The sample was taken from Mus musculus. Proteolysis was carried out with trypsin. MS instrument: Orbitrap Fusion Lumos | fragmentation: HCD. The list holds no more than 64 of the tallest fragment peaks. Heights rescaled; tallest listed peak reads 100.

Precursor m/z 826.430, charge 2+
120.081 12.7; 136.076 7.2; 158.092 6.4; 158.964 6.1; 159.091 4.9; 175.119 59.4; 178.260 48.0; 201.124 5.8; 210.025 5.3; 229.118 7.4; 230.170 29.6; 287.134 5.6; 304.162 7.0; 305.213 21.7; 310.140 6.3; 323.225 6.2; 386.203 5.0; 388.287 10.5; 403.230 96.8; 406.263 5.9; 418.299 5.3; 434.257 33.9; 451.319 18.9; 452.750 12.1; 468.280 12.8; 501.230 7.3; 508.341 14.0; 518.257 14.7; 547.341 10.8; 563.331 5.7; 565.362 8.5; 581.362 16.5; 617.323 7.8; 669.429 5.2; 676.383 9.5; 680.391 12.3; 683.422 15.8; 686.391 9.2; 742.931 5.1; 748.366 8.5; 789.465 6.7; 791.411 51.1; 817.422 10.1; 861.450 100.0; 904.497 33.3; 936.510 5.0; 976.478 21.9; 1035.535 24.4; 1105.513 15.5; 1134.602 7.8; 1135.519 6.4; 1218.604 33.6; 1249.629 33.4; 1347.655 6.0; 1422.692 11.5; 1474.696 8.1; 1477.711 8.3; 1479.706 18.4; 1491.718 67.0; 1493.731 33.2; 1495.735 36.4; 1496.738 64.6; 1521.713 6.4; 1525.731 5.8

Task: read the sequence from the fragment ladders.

Precursor (2+) at m/z 826.430: neutral mass 1650.845 Da.

y series read C-terminus first; origin at water plus a proton (19.018):
y1 175.119: +156.101 = R
y2 304.162: +129.043 = E
y3 403.230: +99.068 = V
y4 518.257: +115.027 = D
y5 617.323: +99.066 = V
y6 748.366: +131.043 = M
y7 861.450: +113.084 = L/I
y8 976.478: +115.028 = D
y9 1105.513: +129.035 = E
y10 1218.604: +113.091 = L/I
Subtract the last y ion from the whole peptide (MH+): 433.25 = E with the terminal +304.21

For the b series, read from the N-terminus and start from a proton (1.007):
b1 434.257: +433.250 = E with the terminal +304.21
b2 547.341: +113.084 = L/I
b3 676.383: +129.042 = E
b4 791.411: +115.028 = D
b5 904.497: +113.086 = L/I
b6 1035.535: +131.038 = M
b7 1134.602: +99.067 = V
b8 1249.629: +115.027 = D
The last b ion falls 384.21 short of MH+ minus water, which corresponds to a gap, left open

Answer: the peptide is (tmtpro)-EIEDLMVDVER, with calculated mass 1650.846 Da. Caveat: nothing in these steps tells L from I.

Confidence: 0.99
Assignments:
158.092	y1-17
175.119	y1
201.124	int. DL-28
229.118	int. DL
287.134	y2-17
304.162	y2
305.213	cleaved tag
386.203	y3-17
403.230	y3
406.263	a1
434.257	b1
501.230	y4-17
518.257	y4
547.341	b2
617.323	y5
676.383	b3
748.366	y6
791.411	b4
817.422	precursor-18^2+
861.450	y7
904.497	b5
976.478	y8
1035.535	b6
1105.513	y9
1134.602	b7
1218.604	y10
1249.629	b8